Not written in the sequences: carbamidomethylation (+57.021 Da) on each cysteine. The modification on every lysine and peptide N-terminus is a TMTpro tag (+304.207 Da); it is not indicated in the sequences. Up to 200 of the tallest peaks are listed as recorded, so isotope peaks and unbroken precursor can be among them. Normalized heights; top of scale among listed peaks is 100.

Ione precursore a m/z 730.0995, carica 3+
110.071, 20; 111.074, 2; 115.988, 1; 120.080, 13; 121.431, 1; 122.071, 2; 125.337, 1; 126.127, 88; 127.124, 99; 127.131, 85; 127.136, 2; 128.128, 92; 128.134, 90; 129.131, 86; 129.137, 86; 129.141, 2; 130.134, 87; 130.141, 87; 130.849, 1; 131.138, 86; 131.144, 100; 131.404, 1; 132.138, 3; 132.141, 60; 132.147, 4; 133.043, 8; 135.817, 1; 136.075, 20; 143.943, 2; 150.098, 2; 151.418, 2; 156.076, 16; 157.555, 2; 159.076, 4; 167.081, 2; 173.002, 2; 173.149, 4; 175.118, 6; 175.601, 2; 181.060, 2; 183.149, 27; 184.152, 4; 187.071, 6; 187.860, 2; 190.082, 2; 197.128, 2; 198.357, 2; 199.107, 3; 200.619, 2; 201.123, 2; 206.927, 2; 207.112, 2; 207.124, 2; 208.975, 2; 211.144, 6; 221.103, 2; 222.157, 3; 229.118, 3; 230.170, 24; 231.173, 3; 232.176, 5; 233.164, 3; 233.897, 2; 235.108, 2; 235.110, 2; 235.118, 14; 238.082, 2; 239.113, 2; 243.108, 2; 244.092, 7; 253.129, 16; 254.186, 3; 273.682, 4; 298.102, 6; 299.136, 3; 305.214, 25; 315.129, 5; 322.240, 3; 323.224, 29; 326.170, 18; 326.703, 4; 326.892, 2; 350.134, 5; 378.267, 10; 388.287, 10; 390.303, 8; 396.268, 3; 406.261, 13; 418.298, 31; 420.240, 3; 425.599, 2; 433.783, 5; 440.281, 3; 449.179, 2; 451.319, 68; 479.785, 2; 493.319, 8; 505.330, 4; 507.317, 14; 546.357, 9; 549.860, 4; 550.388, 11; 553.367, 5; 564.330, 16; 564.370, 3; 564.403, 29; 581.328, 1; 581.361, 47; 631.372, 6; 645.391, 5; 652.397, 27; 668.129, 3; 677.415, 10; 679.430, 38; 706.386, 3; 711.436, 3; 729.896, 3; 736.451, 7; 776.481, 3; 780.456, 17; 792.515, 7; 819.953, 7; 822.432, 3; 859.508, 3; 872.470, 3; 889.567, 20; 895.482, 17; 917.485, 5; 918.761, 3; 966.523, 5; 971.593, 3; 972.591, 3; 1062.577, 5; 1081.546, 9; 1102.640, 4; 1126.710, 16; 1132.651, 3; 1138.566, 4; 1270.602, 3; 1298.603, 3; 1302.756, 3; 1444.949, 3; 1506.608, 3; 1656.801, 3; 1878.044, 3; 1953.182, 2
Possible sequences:
#1 KEFIYYADVK [99%]
Chemical formula: C86[13C]21H165N15[15N]6O26; Calculated mass: 2187.2761 Da; Error: +0.2 ppm; Explained intensity: 62%; Backbone bonds with an ion: 7 of 9; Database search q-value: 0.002; Residues the ladder does not order: K1-E2, A7-D8
Annotated peaks: y1 = 451.319, y2 = 550.388, y4 = 736.451, y6 = 1062.577, b2++ = 433.783, b3++ = 507.317, b4 = 1126.710, b5++ = 645.391, b8++ = 819.953, immonium F = 120.080, immonium Y = 136.075, cleaved tag = 305.214, reporter = 126.127, reporter = 127.124, reporter = 127.131, reporter = 127.136, reporter = 128.128, reporter = 128.134, reporter = 129.131, reporter = 129.137, reporter = 129.141, reporter = 130.134, reporter = 130.141, reporter = 131.138, reporter = 131.144, reporter = 132.138, reporter = 132.141, reporter = 132.147
Likely interfering peptide: LYAQDADGCPIDIK, charge 3, m/z 729.73; its peaks: y2 = 564.403, b2 = 581.361, b3 = 652.397, y3 = 679.430, b4 = 780.456, y4 = 792.515, y5 = 889.567, b5 = 895.482, b6 = 966.523, b7 = 1081.546, b8 = 1138.566, b9 = 1298.603

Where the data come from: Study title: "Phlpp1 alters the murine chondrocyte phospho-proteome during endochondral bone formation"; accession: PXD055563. Taxon: Mus musculus. Sample details: material: chondrocytes; extract: total protein (unenriched); fraction: 02. Proteolysis was carried out with trypsin. Analysis was carried out on Orbitrap Fusion Lumos.